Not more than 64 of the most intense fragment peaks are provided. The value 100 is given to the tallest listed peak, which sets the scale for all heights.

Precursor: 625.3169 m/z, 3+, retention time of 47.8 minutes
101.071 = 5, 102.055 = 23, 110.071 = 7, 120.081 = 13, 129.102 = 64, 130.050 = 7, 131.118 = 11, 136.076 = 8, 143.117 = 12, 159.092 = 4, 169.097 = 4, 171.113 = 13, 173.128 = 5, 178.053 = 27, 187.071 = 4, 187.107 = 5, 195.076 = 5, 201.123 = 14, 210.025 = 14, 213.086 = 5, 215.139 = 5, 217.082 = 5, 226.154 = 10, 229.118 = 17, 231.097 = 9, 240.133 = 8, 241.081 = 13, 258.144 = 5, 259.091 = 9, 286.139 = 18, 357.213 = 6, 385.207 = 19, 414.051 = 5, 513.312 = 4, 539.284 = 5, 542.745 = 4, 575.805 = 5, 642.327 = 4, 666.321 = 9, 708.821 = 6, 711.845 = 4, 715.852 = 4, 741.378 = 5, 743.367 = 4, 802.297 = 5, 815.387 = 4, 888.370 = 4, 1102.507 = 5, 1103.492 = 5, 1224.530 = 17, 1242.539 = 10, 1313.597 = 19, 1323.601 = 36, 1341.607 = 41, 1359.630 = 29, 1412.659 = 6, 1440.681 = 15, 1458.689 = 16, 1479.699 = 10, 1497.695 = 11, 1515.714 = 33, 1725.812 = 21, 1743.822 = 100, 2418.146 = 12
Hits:
1. EEEDKKEDVGTVVGIDL-[Amidated] 0.90
Modifications: amidation on the C-terminus; Chemical formula: C79H132N20O32; Theoretical neutral mass: 1872.9317 Da; Precursor error: -1.5 ppm; Share of listed intensity explained: 55%; Cleavages seen: 5 of 16; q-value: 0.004; Neutral mass: 1872.929 Da
Peak assignments: {"y_1": 131.118, "b_2": 259.091, "b_12": 1359.630, "b_13": 1458.689, "b_14": 1515.714, "b_16": 1743.822, "b_2-H2O": 241.081, "b_9-H2O^2+": 542.745, "b_11-H2O": 1242.539, "b_12-H2O": 1341.607, "b_13-H2O": 1440.681, "b_14-H2O": 1497.695, "b_16-H2O": 1725.812, "a_1": 102.055, "a_2": 231.097, "int GI-CO": 143.117, "int GI": 171.113, "int TV-CO": 173.128, "int TV": 201.123, "int ID": 229.118, "int KE-H2O": 240.133, "int KE": 258.144, "int GID": 286.139, "int VGTV": 357.213, "int VGID": 385.207}

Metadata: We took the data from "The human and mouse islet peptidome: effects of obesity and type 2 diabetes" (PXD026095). Species listed for the study: Homo sapiens and Mus musculus. The peptides under study were measured in the absence of a protease digestion step. The instrument used was Q Exactive.